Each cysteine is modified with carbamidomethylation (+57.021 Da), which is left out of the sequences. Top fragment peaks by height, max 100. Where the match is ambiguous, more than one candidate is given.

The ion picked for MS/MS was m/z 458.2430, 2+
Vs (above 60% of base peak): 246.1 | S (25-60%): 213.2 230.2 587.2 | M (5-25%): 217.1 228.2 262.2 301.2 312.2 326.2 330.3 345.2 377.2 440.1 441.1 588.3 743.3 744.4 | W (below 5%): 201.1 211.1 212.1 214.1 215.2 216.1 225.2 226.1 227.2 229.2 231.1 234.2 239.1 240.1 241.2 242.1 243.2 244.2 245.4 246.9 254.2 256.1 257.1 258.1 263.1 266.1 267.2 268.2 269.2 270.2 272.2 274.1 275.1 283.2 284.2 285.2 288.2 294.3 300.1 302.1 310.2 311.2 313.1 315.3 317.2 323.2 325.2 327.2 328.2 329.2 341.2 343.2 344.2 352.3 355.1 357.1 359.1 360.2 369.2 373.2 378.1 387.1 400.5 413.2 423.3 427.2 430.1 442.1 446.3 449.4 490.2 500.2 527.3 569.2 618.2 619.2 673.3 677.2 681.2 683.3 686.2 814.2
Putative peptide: TAGVPIDDK (very high)
Modifications: none; Elemental formula: C39H66N10O15; Monoisotopic mass: 914.4709 Da; Intensity explained: 32%; Bonds covered: 6 of 8; Protein match: Uncharacterized membrane protein YvbJ (yvbJ, O32247); Location: 305-313
Peak assignments:
y2	262.2
y3	377.2
y4	490.2
y5	587.2
y5 2+	294.3
y7	743.3
b3	230.2
b4	329.2
y2-H2O	244.2
y3-H2O	359.1
b4-NH3	312.2
a4	301.2
y3 iso1	378.1
y5 iso1	588.3
y7 iso1	744.4

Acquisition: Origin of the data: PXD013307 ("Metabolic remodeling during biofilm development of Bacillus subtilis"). Sample organism: Bacillus subtilis subsp. subtilis NCIB 3610 = ATCC 6051 = DSM 10. Recorded for this sample: strain: NCIB 3610; material: pellicle biofilm cells; time: 28 h. Enzyme: trypsin. Fragmentation by HCD. Expect fragment mass errors of up to 0.5 m/z.